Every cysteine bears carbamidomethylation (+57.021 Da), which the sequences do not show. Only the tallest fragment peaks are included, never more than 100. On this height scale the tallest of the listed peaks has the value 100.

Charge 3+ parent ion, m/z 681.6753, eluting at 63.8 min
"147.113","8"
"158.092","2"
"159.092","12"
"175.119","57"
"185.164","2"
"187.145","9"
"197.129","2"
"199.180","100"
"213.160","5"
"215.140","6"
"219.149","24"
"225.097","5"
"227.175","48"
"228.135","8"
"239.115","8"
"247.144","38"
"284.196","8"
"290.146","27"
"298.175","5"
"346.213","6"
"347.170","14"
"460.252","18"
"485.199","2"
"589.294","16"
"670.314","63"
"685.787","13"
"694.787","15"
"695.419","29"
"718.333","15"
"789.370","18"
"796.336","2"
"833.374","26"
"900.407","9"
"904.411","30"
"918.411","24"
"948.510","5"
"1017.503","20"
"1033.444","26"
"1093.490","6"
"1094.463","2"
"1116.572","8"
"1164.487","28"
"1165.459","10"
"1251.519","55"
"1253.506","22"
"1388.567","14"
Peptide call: IILLTTHSMDEAEELGDR - 0.99
Chemical formula: C86H143N23O32S
Monoisotopic mass: 2041.9990 Da
Share of listed intensity explained: 61%
Bond coverage: 13 of 17
Measured neutral mass: 2042.004 Da
Residues the ladder does not order: L3-T6
Interpreted peaks: 158.092 y1-NH3 | 175.119 y1 | 187.145 int LT-CO | 197.129 int LT-H2O | 199.180 a2 | 215.140 int LT | 225.097 int HS | 227.175 b2 | 239.115 int TH | 290.146 y2 | 347.170 y3 | 460.252 y4 | 589.294 y5 | 685.787 y12-H2O++ | 694.787 y12++ | 718.333 y6 | 789.370 y7 | 900.407 y8-H2O | 918.411 y8 | 1033.444 y9 | 1164.487 y10 | 1251.519 y11 | 1388.567 y12

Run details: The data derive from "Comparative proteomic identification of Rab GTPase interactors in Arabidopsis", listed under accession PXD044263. The sample was obtained from Arabidopsis thaliana. Sample details: strain: Col-0; material: roots; treatment: naphthyl acetic acid; dose: 5 µM; time: 3 days after treatment (17 days growth); medium: 0.3x Murashige and Skoog, 1% sucrose, liquid; extract: anti-GFP co-immunoprecipitation of crosslinked microsomes. Protease used: trypsin. The instrument was Q Exactive.